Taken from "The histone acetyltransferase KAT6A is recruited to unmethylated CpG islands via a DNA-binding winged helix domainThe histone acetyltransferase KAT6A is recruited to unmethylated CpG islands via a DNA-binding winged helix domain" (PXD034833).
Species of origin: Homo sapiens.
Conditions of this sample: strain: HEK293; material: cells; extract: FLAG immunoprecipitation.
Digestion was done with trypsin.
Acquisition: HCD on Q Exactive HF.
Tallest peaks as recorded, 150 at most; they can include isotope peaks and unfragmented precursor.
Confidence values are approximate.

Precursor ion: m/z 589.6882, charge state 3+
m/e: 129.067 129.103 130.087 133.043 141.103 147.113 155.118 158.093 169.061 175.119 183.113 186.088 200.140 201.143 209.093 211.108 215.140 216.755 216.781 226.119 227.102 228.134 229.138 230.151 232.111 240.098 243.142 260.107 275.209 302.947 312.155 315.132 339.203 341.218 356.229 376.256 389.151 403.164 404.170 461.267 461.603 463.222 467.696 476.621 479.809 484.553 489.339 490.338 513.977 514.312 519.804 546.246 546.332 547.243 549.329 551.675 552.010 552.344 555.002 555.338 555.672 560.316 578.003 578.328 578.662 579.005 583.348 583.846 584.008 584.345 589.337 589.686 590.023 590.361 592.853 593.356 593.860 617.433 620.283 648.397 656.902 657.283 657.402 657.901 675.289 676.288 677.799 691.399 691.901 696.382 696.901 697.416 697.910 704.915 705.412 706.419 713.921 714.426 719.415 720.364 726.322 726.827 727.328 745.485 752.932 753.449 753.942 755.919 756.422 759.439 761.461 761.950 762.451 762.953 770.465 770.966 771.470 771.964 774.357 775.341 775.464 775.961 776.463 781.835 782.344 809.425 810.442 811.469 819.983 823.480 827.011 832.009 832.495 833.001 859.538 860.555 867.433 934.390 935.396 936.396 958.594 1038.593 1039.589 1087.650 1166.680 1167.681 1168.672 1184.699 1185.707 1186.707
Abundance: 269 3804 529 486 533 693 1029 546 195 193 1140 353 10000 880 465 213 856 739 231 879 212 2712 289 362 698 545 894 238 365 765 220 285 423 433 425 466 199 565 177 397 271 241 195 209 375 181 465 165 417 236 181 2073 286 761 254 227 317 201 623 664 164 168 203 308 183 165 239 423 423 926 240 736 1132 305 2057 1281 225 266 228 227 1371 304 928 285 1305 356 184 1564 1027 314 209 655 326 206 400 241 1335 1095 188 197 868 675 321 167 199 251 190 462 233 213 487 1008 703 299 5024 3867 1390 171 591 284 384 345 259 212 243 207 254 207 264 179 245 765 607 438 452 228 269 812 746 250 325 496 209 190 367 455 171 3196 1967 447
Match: NILNKPEVNQKLTKK
Reliability: 99%
Theoretical neutral mass: 1766.0414 Da | Explained intensity: 61% | Protein: Kinesin-like protein KIF11 (KIF11, P52732) | Precursor neutral mass: 1766.043 Da | Residues the ladder does not order: none
Matched peaks: 147.113 is y1 +K | 275.209 is y2 +K | 376.256 is y3 +T | 489.339 is y4 +L | 617.433 is y5 +K | 745.485 is y6 +Q | 859.538 is y7 +N | 958.594 is y8 +V | 479.809 is y8++ | 1087.650 is y9 +E | 1184.699 is y10 +P | 592.853 is y10++ | 656.902 is y11++ +K | 713.921 is y12++ +N | 770.465 is y13++ +L | 513.977 is y13+++ | 827.011 is y14++ +I | 551.675 is y14+++ | 228.134 is b2 +NI | 341.218 is b3 +L | 583.348 is b5 +NK | 129.103 is y1-H2O | 130.087 is y1-NH3 | 1166.680 is y10-H2O | 1167.681 is y10-NH3 | 583.846 is y10-H2O++ | 584.345 is y10-NH3++ | 648.397 is y11-NH3++ | 704.915 is y12-H2O++ | 705.412 is y12-NH3++ | 761.461 is y13-H2O++ | 761.950 is y13-NH3++ | 211.108 is b2-NH3 | 200.140 is a2 | 584.008 is precursor-NH3+++ | 589.686 is precursor+++ | 209.093 is int(PE-H2O) | 215.140 is int(LT) | 227.102 is int(PE) | 230.151 is int(TK) | 356.229 is int(LNK) | 201.143 is a2 isotope | 229.138 is b2 isotope | 490.338 is y4 isotope | 514.312 is y13+++ isotope | 552.010 is y14+++ isotope | 552.344 is y14+++ 2nd isotope | 590.023 is precursor+++ isotope | 590.361 is precursor+++ 2nd isotope | 593.356 is y10++ isotope | 593.860 is y10++ 2nd isotope | 657.402 is y11++ isotope | 657.901 is y11++ 2nd isotope | 714.426 is y12++ isotope | 762.451 is y13-NH3++ isotope | 762.953 is y13-NH3++ 2nd isotope | 770.966 is y13++ isotope | 771.470 is y13++ 2nd isotope | 771.964 is y13++ 3rd isotope | 1185.707 is y10 isotope | 1186.707 is y10 2nd isotope
Apparently also in the isolation window: LEC[Carbamidomethyl]VEPNC[Carbamidomethyl]R [z=2] - 175.119 is y1 | 403.164 is b3 | 546.246 is y4 | 675.289 is y5 | 774.357 is y6 | 934.390 is y7